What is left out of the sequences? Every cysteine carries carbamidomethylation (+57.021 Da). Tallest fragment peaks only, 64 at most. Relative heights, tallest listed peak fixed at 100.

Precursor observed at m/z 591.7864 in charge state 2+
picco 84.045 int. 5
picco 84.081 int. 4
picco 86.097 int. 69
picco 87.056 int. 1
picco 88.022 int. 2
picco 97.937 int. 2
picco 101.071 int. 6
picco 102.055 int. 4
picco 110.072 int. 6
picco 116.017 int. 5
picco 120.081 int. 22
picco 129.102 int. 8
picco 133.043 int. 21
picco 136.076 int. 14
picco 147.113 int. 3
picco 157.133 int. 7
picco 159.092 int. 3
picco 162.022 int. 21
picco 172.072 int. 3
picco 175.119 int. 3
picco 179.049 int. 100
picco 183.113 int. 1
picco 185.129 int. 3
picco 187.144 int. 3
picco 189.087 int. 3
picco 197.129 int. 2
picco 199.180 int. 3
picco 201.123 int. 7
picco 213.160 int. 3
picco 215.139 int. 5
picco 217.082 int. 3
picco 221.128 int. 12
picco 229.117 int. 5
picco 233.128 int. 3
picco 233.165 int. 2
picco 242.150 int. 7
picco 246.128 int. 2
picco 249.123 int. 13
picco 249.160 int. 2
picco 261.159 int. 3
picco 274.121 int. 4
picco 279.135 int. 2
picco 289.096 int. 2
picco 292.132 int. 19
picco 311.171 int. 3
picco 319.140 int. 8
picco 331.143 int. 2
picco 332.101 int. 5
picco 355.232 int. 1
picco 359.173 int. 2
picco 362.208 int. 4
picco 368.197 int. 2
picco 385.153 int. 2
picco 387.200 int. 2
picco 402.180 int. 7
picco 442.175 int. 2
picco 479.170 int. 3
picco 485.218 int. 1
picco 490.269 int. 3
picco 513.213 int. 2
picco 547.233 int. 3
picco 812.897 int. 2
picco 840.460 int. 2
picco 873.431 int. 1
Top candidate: TFIQCIGAIC (secure)
Formula: C51H83N13O15S2
Mass error: +0.8 ppm
Share of listed intensity explained: 66%
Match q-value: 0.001
Protein match: Cullin-associated NEDD8-dissociated protein 1 (NEMVEDRAFT_v1g128552, A7SR99)
Protein's organism: Nematostella vectensis
Termini: one end was not made by the enzyme
Stretches of unproven order: T1-F2, C5-A8
Ions assigned:
picco 84.045 int. 5 = immonium Q-NH3
picco 84.081 int. 4 = none
picco 86.097 int. 69 = immonium L/I
picco 87.056 int. 1 = none
picco 88.022 int. 2 = none
picco 97.937 int. 2 = none
picco 101.071 int. 6 = immonium Q
picco 102.055 int. 4 = none
picco 110.072 int. 6 = none
picco 116.017 int. 5 = none
picco 120.081 int. 22 = immonium F
picco 129.102 int. 8 = none
picco 133.043 int. 21 = immonium C(cam)
picco 136.076 int. 14 = none
picco 147.113 int. 3 = none
picco 157.133 int. 7 = internal AI-CO
picco 159.092 int. 3 = none
picco 162.022 int. 21 = none
picco 172.072 int. 3 = none
picco 175.119 int. 3 = none
picco 179.049 int. 100 = y1+
picco 183.113 int. 1 = none
picco 185.129 int. 3 = internal AI
picco 187.144 int. 3 = none
picco 189.087 int. 3 = none
picco 197.129 int. 2 = none
picco 199.180 int. 3 = none
picco 201.123 int. 7 = none
picco 213.160 int. 3 = none
picco 215.139 int. 5 = none
picco 217.082 int. 3 = none
picco 221.128 int. 12 = a2+
picco 229.117 int. 5 = none
picco 233.128 int. 3 = none
picco 233.165 int. 2 = internal FI-CO
picco 242.150 int. 7 = internal IQ
picco 246.128 int. 2 = none
picco 249.123 int. 13 = b2+
picco 249.160 int. 2 = none
picco 261.159 int. 3 = internal FI
picco 274.121 int. 4 = y2-H2O+
picco 279.135 int. 2 = none
picco 289.096 int. 2 = internal QC
picco 292.132 int. 19 = y2+
picco 311.171 int. 3 = none
picco 319.140 int. 8 = none
picco 331.143 int. 2 = internal CIG
picco 332.101 int. 5 = none
picco 355.232 int. 1 = internal IGAI
picco 359.173 int. 2 = none
picco 362.208 int. 4 = b3+
picco 368.197 int. 2 = none
picco 385.153 int. 2 = none
picco 387.200 int. 2 = none
picco 402.180 int. 7 = y4-H2O+
picco 442.175 int. 2 = none
picco 479.170 int. 3 = none
picco 485.218 int. 1 = none
picco 490.269 int. 3 = b4+
picco 513.213 int. 2 = none
picco 547.233 int. 3 = none
picco 812.897 int. 2 = none
picco 840.460 int. 2 = none
picco 873.431 int. 1 = b8-H2O+

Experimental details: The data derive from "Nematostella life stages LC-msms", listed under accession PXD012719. Taxonomy: Nematostella vectensis. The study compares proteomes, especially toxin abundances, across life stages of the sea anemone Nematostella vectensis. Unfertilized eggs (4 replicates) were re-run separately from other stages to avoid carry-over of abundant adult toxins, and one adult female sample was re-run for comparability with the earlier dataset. Digestion protease: trypsin. Fragmentation was carried out by HCD, with Q Exactive as the instrument.